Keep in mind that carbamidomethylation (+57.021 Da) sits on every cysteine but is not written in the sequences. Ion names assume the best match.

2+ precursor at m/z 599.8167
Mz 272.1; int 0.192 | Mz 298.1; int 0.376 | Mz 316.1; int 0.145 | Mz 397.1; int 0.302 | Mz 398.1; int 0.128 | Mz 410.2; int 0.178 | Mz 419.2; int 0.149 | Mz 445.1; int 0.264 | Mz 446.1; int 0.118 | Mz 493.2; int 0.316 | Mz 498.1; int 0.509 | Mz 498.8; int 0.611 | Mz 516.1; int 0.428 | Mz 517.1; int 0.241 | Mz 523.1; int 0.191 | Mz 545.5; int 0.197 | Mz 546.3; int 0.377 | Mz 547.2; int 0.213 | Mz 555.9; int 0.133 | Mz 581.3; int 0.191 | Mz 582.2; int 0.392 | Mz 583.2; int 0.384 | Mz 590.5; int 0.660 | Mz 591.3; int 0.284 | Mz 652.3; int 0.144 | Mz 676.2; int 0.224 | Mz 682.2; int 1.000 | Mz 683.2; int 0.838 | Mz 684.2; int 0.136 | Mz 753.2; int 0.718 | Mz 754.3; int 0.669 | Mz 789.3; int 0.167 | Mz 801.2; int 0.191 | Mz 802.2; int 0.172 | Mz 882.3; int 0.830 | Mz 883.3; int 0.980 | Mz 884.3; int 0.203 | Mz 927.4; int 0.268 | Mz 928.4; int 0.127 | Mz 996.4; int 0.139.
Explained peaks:
m/z 272.1: y2 +PR
m/z 419.2: y3 +M[Oxidation]
m/z 676.2: y5 +EQ
m/z 789.3: y6 +L
m/z 410.2: b5
m/z 523.1: b6 +L
m/z 652.3: b7 +E
m/z 927.4: b9 +QM[Oxidation]
m/z 590.5: parent-18(2+)
m/z 928.4: b9 M+1
Proposed peptide: [Delta:H(2)C(2)]-AVAAALEQM[Oxidation]PR
Posterior probability: 0.75
Next best: something else 0.25

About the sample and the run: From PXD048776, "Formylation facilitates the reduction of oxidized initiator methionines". The sample is from Escherichia coli. Recorded for this sample: method: C18 nanoLC, Orbitrap Fusion Lumos, positive mode, DDA CID. enzyme=trypsin. Precursor fragmentation: CID. The fragment scans are low resolution (about ±0.5 m/z).